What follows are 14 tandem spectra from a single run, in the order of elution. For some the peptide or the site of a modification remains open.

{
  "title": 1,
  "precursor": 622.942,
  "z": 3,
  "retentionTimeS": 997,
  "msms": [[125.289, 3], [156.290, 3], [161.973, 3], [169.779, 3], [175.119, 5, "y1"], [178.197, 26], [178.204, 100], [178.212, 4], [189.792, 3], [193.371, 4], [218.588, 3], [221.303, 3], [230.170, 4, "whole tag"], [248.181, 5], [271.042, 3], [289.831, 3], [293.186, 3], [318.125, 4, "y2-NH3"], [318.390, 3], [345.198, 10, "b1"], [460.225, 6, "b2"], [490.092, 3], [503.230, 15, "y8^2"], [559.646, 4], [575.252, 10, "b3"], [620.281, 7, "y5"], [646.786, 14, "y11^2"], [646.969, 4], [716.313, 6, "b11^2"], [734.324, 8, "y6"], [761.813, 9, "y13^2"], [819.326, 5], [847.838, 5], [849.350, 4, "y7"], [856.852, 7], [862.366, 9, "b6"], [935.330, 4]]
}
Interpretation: [TMT6plex]-N[Deamidated]DDTADRDNPSTC[Carbamidomethyl]R [99%]
Modified residues: a TMT 6/10/11-plex tag on the N-terminus, deamidation on N1 and carbamidomethylation on C13
Calculated mass: 1865.8013 Da
Taxon: Mus musculus

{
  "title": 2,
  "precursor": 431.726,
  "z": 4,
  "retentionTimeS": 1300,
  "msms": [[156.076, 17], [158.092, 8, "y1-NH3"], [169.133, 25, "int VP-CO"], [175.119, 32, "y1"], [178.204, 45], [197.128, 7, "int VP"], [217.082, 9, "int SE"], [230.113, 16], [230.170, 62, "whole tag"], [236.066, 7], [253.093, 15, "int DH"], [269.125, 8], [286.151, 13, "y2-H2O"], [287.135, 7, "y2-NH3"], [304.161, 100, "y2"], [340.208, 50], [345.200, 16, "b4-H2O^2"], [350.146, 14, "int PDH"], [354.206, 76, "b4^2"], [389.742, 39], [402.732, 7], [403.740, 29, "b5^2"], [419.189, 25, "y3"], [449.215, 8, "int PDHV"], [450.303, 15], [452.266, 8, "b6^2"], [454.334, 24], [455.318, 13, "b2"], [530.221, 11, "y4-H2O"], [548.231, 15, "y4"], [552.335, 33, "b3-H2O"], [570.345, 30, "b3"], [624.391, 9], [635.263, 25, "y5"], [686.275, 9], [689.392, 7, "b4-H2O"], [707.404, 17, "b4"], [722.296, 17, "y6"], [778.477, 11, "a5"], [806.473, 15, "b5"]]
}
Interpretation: K[TMT6plex]PDHVPVSSEDER [98%]
Modified residues: a TMT 6/10/11-plex tag on K1
Calculated mass: 1722.8740 Da
Taxon: Mus musculus

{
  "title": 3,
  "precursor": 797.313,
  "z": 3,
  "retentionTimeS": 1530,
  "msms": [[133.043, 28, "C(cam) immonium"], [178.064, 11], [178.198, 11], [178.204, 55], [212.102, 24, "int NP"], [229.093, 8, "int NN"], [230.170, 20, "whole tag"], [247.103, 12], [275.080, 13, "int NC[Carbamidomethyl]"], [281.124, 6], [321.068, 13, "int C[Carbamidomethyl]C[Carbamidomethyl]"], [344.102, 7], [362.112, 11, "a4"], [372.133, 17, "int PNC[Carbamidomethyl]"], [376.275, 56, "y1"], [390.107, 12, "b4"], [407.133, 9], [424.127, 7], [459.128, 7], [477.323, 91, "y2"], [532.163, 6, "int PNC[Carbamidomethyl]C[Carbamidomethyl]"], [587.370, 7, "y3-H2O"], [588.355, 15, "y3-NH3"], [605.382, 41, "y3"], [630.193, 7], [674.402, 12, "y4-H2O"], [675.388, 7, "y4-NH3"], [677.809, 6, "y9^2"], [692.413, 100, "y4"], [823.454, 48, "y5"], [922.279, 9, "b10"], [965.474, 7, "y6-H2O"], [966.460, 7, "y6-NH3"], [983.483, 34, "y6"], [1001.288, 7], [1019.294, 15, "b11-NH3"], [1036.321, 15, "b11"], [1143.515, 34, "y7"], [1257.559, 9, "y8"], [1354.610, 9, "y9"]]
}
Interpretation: DGGC[Carbamidomethyl]C[Carbamidomethyl]GGSGNNPNC[Carbamidomethyl]C[Carbamidomethyl]MSQTK[TMT6plex] [99%]
Modified residues: carbamidomethylation on C4, carbamidomethylation on C5, carbamidomethylation on C14, carbamidomethylation on C15 and a TMT 6/10/11-plex tag on K20
Calculated mass: 2388.9177 Da
Taxon: Mus musculus

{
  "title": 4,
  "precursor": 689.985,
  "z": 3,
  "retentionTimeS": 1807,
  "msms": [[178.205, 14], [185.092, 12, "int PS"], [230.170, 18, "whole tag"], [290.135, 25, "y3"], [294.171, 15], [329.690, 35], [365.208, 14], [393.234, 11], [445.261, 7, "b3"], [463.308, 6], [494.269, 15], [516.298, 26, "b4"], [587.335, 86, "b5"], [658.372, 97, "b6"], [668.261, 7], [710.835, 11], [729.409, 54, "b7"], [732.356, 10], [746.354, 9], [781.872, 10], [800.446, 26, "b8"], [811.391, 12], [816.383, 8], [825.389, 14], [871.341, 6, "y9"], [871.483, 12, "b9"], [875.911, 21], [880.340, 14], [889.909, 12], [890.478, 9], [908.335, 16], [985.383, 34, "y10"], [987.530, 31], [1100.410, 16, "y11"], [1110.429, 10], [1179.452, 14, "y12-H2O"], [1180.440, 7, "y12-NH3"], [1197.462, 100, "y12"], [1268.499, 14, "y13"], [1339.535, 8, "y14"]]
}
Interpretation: [TMT6plex]-GASAAAAAAPDNSNAASEPSS plus a sodium ion in place of a proton (+21.982 Da), site not determined [90%]
Taxon: Mus musculus

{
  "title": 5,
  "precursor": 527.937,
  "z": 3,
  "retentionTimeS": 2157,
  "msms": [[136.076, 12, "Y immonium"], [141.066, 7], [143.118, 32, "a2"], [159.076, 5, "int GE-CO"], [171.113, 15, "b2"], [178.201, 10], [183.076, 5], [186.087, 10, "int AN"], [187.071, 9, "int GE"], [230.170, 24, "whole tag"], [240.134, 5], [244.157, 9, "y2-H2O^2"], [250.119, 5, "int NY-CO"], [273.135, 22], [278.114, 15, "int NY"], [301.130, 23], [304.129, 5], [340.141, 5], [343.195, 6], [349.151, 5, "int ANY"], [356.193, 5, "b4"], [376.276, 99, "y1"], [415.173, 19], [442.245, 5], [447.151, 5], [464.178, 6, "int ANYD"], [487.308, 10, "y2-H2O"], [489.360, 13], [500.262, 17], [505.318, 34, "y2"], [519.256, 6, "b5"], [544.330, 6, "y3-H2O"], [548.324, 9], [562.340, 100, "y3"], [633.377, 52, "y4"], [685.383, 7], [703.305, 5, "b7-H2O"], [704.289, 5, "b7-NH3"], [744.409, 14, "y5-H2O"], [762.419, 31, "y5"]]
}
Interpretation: AVANYDSVEAGEK[TMT6plex] [99%]
Modified residues: a TMT 6/10/11-plex tag on K13
Calculated mass: 1580.7885 Da
Taxon: Mus musculus

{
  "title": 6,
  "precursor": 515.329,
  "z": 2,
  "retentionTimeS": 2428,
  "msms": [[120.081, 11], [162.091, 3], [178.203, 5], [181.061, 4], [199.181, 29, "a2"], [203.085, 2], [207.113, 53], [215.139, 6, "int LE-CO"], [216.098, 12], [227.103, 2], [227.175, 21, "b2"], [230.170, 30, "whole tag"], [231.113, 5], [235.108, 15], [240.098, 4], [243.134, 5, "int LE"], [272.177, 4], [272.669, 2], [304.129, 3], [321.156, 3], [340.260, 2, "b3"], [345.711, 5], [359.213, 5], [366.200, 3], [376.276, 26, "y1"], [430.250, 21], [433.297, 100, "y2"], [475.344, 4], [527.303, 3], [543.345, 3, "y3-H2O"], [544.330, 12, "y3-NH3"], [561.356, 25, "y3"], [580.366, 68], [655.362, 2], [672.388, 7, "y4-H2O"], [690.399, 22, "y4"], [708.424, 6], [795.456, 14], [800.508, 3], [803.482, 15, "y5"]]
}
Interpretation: LLLEQGK[TMT6plex] [65%] or ILLEQGK[TMT6plex] [35%]
Leucine and isoleucine cannot be told apart here.

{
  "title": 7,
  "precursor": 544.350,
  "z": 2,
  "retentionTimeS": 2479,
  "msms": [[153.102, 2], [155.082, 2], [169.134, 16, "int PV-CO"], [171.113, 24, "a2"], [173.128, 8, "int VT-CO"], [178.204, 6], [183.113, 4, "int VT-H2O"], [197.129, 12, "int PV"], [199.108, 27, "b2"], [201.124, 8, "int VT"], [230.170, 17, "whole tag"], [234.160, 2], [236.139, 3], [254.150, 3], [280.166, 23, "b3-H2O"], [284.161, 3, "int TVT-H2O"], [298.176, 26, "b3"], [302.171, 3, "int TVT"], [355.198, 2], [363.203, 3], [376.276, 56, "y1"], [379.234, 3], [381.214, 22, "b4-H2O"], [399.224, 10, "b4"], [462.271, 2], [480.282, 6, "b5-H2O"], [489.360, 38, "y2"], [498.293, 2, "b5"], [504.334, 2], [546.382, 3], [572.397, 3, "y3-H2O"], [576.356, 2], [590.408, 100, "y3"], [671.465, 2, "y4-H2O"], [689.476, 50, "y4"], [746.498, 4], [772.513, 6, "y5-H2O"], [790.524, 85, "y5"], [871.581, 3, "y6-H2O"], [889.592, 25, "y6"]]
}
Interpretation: TPVTVTLK[TMT6plex] [99%]
Modified residues: a TMT 6/10/11-plex tag on K8
Calculated mass: 1086.6852 Da
Taxon: Mus musculus

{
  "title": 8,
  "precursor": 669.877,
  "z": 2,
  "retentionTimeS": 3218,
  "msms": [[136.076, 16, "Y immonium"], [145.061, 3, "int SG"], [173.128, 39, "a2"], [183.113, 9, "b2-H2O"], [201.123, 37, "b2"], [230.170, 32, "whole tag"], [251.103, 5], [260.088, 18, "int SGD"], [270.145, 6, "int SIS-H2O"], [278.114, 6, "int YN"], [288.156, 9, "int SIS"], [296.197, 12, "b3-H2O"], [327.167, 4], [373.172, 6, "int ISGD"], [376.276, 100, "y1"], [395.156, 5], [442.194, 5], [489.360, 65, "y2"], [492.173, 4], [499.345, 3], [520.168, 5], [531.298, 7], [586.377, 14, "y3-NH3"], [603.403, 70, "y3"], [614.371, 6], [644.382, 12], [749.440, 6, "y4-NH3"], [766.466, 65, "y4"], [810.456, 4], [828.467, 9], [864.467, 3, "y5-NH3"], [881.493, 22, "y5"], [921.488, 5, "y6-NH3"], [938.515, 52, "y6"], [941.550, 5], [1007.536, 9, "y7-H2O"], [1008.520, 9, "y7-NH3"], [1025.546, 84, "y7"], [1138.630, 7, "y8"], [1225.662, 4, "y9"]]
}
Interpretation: LSISGDYNLK[TMT6plex] [99%]
Modified residues: a TMT 6/10/11-plex tag on K10
Calculated mass: 1337.7394 Da
Taxon: Mus musculus

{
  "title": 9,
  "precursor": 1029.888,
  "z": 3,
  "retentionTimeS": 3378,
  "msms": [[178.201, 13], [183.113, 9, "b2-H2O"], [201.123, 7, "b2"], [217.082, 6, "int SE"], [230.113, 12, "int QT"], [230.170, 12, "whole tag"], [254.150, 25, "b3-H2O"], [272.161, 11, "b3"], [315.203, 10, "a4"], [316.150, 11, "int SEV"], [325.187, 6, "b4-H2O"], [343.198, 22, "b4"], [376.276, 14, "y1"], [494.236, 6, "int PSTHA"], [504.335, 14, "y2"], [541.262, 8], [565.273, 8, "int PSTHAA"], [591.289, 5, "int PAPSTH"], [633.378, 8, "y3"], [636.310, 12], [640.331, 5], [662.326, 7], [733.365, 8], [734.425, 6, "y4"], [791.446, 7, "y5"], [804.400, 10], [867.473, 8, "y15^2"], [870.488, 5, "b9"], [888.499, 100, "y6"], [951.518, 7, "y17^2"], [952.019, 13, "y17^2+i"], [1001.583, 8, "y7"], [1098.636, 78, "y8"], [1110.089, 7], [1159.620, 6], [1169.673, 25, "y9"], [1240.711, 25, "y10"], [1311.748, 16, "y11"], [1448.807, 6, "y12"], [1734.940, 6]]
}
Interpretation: LSAAISEVVSQTPAPSTHAAAPLPGTEQK[TMT6plex] [99%]
Modified residues: a TMT 6/10/11-plex tag on K29
Calculated mass: 3086.6451 Da
Taxon: Mus musculus

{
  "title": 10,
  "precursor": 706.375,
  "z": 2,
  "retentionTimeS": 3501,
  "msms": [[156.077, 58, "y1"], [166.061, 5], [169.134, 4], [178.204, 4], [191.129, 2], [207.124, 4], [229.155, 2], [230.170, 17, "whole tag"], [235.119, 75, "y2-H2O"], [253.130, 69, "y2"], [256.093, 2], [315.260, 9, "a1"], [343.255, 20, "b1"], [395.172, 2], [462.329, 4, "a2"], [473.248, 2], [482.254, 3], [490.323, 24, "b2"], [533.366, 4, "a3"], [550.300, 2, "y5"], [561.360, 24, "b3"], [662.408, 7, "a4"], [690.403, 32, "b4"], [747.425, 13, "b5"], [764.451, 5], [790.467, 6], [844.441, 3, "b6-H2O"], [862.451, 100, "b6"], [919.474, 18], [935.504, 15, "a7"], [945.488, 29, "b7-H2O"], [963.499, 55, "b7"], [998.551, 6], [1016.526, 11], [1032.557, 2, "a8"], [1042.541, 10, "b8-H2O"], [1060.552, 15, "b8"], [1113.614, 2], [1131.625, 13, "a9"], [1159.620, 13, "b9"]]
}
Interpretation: [TMT6plex]-LFAEGDTPVPH [99%]
Modified residues: a TMT 6/10/11-plex tag on the N-terminus
Calculated mass: 1410.7346 Da
Taxon: Mus musculus

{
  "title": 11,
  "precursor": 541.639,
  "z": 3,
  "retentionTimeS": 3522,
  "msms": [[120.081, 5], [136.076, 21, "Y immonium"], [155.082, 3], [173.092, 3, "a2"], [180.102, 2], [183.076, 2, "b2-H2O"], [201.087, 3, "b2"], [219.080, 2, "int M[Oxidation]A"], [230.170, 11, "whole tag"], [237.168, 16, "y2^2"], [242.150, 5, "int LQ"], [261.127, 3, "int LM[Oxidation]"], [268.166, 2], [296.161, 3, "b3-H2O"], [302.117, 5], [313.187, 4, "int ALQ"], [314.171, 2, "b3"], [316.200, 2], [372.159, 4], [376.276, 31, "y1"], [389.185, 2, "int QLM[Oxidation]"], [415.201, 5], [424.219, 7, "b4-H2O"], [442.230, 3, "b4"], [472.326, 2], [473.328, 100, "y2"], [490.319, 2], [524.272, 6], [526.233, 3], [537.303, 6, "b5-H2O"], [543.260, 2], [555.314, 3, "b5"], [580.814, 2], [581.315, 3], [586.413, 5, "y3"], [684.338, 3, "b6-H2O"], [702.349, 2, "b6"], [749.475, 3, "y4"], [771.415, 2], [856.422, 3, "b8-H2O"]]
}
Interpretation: EALQLM[Oxidation]ATYLPK[TMT6plex] [99%]
Modified residues: oxidation on M6 and a TMT 6/10/11-plex tag on K12
Calculated mass: 1621.8952 Da
Taxon: Mus musculus

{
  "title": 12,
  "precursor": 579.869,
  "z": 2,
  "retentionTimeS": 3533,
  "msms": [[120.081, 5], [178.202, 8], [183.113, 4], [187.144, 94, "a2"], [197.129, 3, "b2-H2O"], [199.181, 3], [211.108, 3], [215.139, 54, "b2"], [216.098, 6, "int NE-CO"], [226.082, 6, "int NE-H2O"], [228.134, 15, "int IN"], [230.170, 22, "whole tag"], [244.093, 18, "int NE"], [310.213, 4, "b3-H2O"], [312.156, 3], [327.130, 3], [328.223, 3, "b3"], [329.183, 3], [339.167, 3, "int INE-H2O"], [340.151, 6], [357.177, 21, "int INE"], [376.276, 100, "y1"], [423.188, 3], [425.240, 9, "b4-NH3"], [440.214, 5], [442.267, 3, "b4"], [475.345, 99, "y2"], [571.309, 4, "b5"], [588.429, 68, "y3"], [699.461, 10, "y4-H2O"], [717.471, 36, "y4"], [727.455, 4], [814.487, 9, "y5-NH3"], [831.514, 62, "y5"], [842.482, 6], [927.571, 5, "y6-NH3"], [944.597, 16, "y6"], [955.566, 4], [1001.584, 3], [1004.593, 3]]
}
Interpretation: TLINELVK[TMT6plex] [99%]
Modified residues: a TMT 6/10/11-plex tag on K8
Calculated mass: 1157.7223 Da
Taxon: Mus musculus

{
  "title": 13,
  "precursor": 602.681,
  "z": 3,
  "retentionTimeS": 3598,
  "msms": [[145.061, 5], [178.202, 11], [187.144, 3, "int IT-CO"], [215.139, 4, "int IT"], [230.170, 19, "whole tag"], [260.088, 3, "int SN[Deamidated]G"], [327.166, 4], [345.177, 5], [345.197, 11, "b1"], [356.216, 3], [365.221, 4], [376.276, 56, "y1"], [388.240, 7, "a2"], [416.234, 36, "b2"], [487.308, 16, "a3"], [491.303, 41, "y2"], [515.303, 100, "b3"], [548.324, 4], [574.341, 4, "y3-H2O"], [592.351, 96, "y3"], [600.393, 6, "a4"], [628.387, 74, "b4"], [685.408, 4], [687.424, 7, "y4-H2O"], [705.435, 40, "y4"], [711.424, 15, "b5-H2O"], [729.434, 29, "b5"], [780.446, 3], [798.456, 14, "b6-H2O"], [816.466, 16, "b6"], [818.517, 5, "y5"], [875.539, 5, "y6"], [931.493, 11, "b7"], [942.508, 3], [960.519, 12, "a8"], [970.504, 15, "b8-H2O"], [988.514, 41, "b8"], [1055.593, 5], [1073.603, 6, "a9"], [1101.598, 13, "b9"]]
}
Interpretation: [TMT6plex]-DAVITSN[Deamidated]GLLTDK[TMT6plex] [99%]
Modified residues: a TMT 6/10/11-plex tag on the N-terminus, deamidation on N7 and a TMT 6/10/11-plex tag on K13
Calculated mass: 1805.0188 Da
Taxon: Mus musculus

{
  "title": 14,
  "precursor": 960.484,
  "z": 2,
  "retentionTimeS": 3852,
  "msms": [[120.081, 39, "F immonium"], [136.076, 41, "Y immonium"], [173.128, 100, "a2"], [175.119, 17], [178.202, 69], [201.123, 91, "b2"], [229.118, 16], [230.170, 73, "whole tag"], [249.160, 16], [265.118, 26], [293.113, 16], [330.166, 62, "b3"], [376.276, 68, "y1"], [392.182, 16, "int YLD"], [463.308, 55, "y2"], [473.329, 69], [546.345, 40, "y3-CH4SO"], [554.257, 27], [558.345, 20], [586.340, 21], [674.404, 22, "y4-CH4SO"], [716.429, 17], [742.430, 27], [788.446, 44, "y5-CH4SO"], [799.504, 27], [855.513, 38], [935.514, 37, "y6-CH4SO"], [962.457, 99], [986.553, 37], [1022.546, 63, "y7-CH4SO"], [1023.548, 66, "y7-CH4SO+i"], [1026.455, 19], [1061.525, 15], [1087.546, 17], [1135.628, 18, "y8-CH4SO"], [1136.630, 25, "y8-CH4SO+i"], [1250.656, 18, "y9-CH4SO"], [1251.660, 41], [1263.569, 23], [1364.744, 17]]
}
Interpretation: SLEYLDLSFNQM[Oxidation]SK[TMT6plex] [30%]

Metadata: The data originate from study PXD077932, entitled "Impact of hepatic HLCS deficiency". Taxon: Mus musculus. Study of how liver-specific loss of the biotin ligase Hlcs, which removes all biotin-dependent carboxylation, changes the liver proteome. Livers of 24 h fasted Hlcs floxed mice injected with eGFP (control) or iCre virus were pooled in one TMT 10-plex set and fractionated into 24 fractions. Experimental condition: run type: fraction series; material: liver; genotype: Hlcs floxed; time: 24 h fasted; tmt mix: eGFP-injected control and iCre-injected Hlcs liver knockout; fraction: 13. Protease for the digest: trypsin. Data were collected with HCD fragmentation on Orbitrap Fusion Lumos.